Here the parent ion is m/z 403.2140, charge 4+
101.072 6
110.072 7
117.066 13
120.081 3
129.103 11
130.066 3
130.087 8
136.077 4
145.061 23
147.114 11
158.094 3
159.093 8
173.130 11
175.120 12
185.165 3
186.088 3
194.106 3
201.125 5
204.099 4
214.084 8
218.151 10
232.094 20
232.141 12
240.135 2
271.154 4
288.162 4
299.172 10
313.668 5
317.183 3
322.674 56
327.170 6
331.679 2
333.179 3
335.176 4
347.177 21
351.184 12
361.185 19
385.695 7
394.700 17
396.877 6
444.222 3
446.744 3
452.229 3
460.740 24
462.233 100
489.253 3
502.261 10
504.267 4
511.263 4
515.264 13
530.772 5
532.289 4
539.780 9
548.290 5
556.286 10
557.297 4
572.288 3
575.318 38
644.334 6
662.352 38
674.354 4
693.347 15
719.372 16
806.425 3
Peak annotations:
  147.114 y1
  218.151 y2
  532.289 y4
  271.154 b2
  136.077 b2(2+)
  556.286 b5
  693.347 b6
  347.177 b6(2+)
  806.425 b7
  460.740 b8(2+)
  511.263 b9(2+)
  539.780 b10(2+)
  129.103 y1-H2O
  130.087 y1-NH3
  201.125 y2-NH3
  194.106 y3-NH3(2+)
  515.264 y4-NH3
  572.288 y5-NH3
  452.229 b8-NH3(2+)
  502.261 b9-H2O(2+)
  530.772 b10-H2O(2+)
  101.072 immonium Q
  110.072 immonium H
  159.093 immonium W
Match: NRVADHINTGQWAK
Reliability: 99%
Elemental formula: C69H108N24O21; Calculated mass: 1608.8121 Da; Precursor error: +9.2 ppm; Explained intensity: 29%; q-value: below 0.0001; From protein: Phosphoserine aminotransferase (serC, A0A8S0XUR1); Residues: 87-100; Organism: Acididesulfobacillus acetoxydans; Order taken from the database: N1-R2, V3-D5, Q11-W12

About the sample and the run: Organism: Acididesulfobacillus acetoxydans. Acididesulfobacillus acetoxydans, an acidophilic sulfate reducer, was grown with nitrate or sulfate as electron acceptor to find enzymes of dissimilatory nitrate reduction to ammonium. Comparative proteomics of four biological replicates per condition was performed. Sample conditions: strain: DSM 29876; material: cells; medium: anoxic basal medium with glycerol and yeast extract; time: mid-exponential phase; treatment: sulfate as electron acceptor (20 mM sulfate). The peptides come from proteins digested with trypsin. Tandem mass spectra were obtained on Orbitrap Exploris 480 by means of HCD fragmentation.